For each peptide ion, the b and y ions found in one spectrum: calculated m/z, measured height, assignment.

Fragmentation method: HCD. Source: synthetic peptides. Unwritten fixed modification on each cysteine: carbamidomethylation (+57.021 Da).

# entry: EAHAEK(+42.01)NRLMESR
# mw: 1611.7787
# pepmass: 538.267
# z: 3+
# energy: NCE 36
m/z        intensidad asignación
175.119    60         y1+
201.087    20         b2+
262.151    230        y2+
338.146    90         b3+
453.235    20         y7++
522.234    80         y4+
538.287    170        y8++
602.809    320        y9++
635.318    50         y5+
638.327    1000       y10++
706.857    150        y11++
742.375    20         y12++
//

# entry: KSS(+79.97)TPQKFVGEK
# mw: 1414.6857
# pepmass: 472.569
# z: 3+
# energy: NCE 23
m/z        intensidad asignación
147.113    544        y1+
216.134    140        b2+
290.160    175        y5++
333.177    368        y3+
354.208    228        y6++
383.133    140        b3+
419.197    123        b7++
432.245    421        y4+
466.764    772        y8++
492.731    140        b8++
517.287    632        y9++
542.265    263        b9++
579.314    1000       y5+
600.787    439        y10++
635.297    632        b11++
644.303    860        y11++
707.409    439        y6+
709.292    439        b6+
837.387    228        b7+
//

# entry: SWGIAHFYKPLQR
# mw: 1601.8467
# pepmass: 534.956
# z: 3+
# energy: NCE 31
m/z        intensidad asignación
175.119    30         y1+
257.161    30         y4++
274.119    170        b2+
303.178    10         y2+
331.140    40         b3+
476.274    20         y7++
513.314    160        y4+
544.804    120        y8++
580.322    140        y9++
636.864    50         y10++
641.409    40         y5+
665.375    1000       y11++
758.415    30         y12++
804.473    90         y6+
951.541    80         y7+
1088.600   10         y8+
//

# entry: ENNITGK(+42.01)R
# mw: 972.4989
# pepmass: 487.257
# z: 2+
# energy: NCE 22
m/z        intensidad asignación
175.119    80         y1+
244.093    80         b2+
345.224    20         y2+
358.136    90         b3+
365.714    30         y6++
402.246    390        y3+
422.735    20         y7++
471.220    80         b4+
503.294    1000       y4+
616.378    160        y5+
730.421    120        y6+
//

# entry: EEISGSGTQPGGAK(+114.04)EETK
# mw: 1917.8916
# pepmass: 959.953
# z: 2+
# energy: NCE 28
m/z        intensidad asignación
147.113    10         y1+
248.160    40         y2+
259.092    110        b2+
372.177    40         b3+
377.203    10         y3+
459.209    20         b4+
506.246    40         y4+
516.230    20         b5+
603.262    40         b6+
702.342    10         y13++
730.852    60         y14++
748.384    60         y5+
761.331    40         b8+
774.368    120        y15++
819.421    30         y6+
830.910    90         y16++
876.442    40         y7+
889.390    100        b9+
933.464    70         y8+
1030.516   1000       y9+
1158.575   80         y10+
1171.523   10         b13+
1259.623   60         y11+
1316.644   140        y12+
1403.676   60         y13+
1460.698   80         y14+
1547.730   90         y15+
//